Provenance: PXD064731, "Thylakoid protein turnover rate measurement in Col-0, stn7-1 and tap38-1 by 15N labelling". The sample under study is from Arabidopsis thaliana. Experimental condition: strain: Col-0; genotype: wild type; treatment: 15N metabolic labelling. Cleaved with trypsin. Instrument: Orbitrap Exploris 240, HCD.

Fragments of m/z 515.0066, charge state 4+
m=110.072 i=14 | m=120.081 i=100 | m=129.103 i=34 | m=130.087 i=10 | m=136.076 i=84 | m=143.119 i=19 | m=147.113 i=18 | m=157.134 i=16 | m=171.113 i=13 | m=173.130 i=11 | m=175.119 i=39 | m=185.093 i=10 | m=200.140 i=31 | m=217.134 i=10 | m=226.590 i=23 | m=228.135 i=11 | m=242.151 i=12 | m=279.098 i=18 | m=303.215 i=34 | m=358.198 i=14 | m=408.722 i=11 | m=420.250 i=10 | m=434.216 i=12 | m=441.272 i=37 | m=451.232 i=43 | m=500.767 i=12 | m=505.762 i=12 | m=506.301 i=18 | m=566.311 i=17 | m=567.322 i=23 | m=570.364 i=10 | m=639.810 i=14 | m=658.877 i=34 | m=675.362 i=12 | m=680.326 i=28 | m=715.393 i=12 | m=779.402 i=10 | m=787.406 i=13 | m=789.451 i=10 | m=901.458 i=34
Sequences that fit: {"KTSAEYVYDVPEGWKER": "90%"}
Precursor error: +3.5 ppm; Intensity explained: 31%; Order taken from the database: K1-Y6, Y8-D9, P11-E12, G13-E16
Peak identities: immonium Y at 136.08, y7++ at 451.23, y1 at 175.12, y7 at 901.46, b6 at 680.33, y10++ at 639.81, y8++ at 500.77, y5 at 675.36, b7 at 779.40